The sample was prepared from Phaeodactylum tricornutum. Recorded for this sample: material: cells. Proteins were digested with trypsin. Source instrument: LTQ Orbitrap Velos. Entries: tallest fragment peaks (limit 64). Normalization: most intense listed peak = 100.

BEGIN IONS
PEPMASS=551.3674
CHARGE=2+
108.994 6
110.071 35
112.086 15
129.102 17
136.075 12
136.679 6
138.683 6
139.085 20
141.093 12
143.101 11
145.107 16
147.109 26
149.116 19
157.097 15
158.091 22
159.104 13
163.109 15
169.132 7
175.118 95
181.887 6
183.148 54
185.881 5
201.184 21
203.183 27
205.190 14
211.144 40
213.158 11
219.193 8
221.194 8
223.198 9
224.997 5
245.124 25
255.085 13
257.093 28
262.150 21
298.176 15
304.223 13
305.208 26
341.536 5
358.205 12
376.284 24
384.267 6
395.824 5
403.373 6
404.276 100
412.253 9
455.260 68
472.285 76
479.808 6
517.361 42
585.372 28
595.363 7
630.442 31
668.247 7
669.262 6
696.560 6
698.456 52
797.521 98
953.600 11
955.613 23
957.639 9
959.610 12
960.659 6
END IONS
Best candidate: (itraq8)-VLLPISR
Probability: 0.45
Alternative assignments: (itraq8)-VILPLSR (0.45)
Observed mass: 1100.720 Da
Fragment annotation (first sequence): 112.086 Imm-R-17; 158.091 y1-17; 175.118 y1; 183.148 int. LP-28; 211.144 int. LP; 245.124 y2-17; 262.150 y2; 298.176 int. PIS; 358.205 y3-17; 376.284 a1; 404.276 b1; 455.260 y4-17; 472.285 y4; 517.361 b2; 585.372 y5; 630.442 b3; 698.456 y6